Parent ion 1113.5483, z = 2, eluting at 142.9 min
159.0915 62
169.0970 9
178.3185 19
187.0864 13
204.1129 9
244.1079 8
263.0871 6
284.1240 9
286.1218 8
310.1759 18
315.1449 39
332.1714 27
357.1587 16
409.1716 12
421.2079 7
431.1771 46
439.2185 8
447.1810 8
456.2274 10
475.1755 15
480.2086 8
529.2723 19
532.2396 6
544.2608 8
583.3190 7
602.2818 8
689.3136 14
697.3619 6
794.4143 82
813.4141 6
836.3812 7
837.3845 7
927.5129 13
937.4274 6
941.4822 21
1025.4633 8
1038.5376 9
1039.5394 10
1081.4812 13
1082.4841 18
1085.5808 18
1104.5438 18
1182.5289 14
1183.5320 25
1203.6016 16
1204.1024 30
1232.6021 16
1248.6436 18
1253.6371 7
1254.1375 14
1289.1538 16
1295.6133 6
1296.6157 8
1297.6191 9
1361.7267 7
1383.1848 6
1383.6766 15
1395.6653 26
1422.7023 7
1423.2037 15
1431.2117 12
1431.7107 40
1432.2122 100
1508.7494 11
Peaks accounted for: y7 (794.4143) | W immonium (159.0915) | y11 (1395.6653) | y8 (941.4822) | y4 (529.2723) | y9 (1104.5438) | y10 (1232.6021) | y12 (1508.7494) | y9-NH3²⁺ (544.2608) | y6 (697.3619) | b7-H2O (813.4141)
Suggested sequence: TLSETWLYQYFPPAPEQR (0.90)
Elemental formula: C105H148N24O30 | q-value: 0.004 | Observed mass: 2225.082 Da | Order not fixed by the main ion series: T1-W6, P13-A14, P15-R18

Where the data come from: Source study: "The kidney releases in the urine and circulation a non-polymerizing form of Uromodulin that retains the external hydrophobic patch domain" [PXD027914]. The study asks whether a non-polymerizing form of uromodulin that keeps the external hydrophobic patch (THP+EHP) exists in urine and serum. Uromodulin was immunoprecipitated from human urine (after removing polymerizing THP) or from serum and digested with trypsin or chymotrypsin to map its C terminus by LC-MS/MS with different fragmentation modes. Sample details: organism: Homo sapiens; method: Orbitrap Fusion Lumos, trypsin digest, EThcD. Proteolysis was carried out with trypsin. Fragmented using HCD.